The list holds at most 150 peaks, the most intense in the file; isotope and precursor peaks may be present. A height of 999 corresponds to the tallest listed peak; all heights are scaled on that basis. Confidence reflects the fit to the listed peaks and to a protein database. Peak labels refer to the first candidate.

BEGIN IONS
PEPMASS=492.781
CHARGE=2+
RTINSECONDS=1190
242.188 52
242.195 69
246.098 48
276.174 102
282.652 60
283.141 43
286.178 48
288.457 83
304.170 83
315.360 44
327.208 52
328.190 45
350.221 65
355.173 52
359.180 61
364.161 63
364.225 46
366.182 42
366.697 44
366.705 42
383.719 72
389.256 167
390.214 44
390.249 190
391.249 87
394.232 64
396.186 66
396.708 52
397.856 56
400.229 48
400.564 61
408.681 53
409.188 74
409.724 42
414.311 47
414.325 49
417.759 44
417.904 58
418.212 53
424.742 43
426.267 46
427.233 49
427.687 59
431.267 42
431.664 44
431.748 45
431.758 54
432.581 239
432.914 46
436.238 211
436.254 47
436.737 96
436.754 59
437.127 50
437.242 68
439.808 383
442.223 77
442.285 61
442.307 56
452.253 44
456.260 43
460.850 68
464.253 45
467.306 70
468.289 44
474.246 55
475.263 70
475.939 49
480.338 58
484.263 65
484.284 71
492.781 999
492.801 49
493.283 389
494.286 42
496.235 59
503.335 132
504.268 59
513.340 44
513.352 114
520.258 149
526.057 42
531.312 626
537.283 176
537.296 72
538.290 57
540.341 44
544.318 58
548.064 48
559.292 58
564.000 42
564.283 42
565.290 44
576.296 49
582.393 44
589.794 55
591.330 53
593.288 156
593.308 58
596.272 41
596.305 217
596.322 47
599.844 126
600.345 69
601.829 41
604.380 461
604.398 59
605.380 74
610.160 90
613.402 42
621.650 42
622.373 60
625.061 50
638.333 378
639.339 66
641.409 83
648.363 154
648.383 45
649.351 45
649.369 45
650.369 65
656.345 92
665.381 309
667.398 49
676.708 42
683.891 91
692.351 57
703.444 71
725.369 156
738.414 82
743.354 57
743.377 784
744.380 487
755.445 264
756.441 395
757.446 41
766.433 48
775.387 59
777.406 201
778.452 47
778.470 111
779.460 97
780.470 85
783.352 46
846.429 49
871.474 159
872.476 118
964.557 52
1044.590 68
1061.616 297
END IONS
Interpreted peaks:
* 492.781 = precursor^2
* 743.377 = y6
* 744.380 = y6+i
* 493.283 = precursor^2+i
* 596.305 = y5
* 436.238 = y7^2
* 389.256 = b3
* 871.474 = y7
* 725.369 = y6-H2O
* 872.476 = y7+i
* 778.470 = b6
* 436.737 = y7^2+i
* 437.242 = y7^2+2i
* 484.263 = precursor-NH3^2
* 650.369 = b5
* 622.373 = a5
* 242.188 = b2
* 427.233 = y7-H2O^2
* 431.748 = b7-NH3^2
* 464.253 = y4-H2O
Possible peptides:
1. LKFNFKTS (confidence 99%)
PTMs: none
Share of listed intensity explained: 28%
Bonds covered: 5 of 7
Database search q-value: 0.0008

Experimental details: Species sampled: Mus musculus. Sample conditions: material: liver; extract: endogenous peptide extract. The spectra come from peptides that were not subjected to protease digestion. Instrument = timsTOF HT.